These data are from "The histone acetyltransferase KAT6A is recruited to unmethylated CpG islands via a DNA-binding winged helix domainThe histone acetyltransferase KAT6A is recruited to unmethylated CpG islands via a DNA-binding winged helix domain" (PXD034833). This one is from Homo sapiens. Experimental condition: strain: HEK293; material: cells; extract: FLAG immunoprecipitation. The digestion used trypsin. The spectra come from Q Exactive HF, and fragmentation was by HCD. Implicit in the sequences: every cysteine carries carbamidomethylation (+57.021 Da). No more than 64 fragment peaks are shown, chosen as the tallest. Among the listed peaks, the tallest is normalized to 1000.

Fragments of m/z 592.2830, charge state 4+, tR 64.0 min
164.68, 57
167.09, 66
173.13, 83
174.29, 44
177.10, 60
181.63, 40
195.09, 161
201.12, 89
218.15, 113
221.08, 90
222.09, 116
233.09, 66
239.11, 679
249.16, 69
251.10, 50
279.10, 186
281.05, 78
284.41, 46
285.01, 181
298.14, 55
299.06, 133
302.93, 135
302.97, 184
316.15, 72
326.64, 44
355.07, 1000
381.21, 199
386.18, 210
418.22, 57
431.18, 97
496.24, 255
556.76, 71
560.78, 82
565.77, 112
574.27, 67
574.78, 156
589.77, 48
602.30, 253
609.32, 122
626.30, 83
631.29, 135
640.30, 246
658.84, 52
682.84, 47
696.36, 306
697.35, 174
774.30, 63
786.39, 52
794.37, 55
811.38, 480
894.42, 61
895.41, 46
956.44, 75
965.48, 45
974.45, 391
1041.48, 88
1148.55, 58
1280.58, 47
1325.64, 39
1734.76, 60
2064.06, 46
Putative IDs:
  THFGGGKTTGFGMIYDSLDYAK, probability 99%
PTMs: none
Formula: C107H156N26O33S
Monoisotopic mass: 2365.1049 Da
Error: -0.8 ppm
Intensity explained: 50%
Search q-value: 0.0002
Taxon: Homo sapiens
Observed mass: 2365.103 Da
Order not shown by the fragments: T1-H2, G4-T8, T9-G12, A21-K22
Annotated peaks: y2-NH3 = 201.12; y2 = 218.15; b2 = 239.11; internal YD-CO = 251.10; internal YD = 279.10; internal DSL-H2O = 298.14; internal DSL = 316.15; y3 = 381.21; b3 = 386.18; internal DSLD = 431.18; y4 = 496.24; b12-H2O++ = 565.77; b12++ = 574.78; y5 = 609.32; b13-H2O++ = 631.29; b13++ = 640.30; y6 = 696.36; b8 = 786.39; y7 = 811.38; y8-H2O = 956.44; y8 = 974.45; b12 = 1148.55